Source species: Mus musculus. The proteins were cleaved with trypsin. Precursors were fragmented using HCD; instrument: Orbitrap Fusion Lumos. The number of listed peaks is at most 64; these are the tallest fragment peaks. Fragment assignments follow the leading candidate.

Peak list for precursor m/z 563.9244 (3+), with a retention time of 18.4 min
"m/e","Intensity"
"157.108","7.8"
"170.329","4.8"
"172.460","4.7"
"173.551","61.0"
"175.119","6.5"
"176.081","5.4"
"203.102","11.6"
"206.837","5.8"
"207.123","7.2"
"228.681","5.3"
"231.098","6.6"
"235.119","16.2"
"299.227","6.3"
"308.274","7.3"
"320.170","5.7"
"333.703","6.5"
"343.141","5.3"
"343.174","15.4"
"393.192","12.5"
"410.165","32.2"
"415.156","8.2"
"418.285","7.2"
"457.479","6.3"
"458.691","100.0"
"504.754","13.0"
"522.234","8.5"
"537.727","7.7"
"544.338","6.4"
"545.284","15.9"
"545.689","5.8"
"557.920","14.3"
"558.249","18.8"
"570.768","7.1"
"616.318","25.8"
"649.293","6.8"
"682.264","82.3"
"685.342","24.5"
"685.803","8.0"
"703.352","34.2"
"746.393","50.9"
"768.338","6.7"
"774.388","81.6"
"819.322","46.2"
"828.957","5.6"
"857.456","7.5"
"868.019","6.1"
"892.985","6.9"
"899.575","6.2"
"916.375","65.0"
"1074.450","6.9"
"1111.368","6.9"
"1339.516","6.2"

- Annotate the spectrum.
  458.691 y7^2+ | 682.264 y5 | 774.388 b8 | 916.375 y7 | 746.393 a8 | 819.322 y6 | 703.352 b7 | 410.165 y6^2+ | 616.318 b6 | 685.342 b7-H2O | 558.249 prec-NH3^3+ | 235.119 internal PH | 545.284 b5 | 343.174 b7-H2O^2+ | 557.920 prec-H2O^3+ | 504.754 b10^2+ | 393.192 y3 | 522.234 y4 | 685.803 y13^2+ | 157.108 y1-H2O | 537.727 y9^2+ | 207.123 internal PH-CO | 1074.450 y9 | 649.293 b12^2+ | 175.119 y1 | 320.170 b2

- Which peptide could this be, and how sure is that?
  RYPAGASAPHC[+57.0215]EMSR (prob. 99%)

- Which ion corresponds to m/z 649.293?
  The ion at m/z 649.293 is b12^2+, corresponding to the first 12 residues (RYPAGASAPHCE), charge 2+.

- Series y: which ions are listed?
  y1, y3, y4, y5, y6, y7, y9 and y13.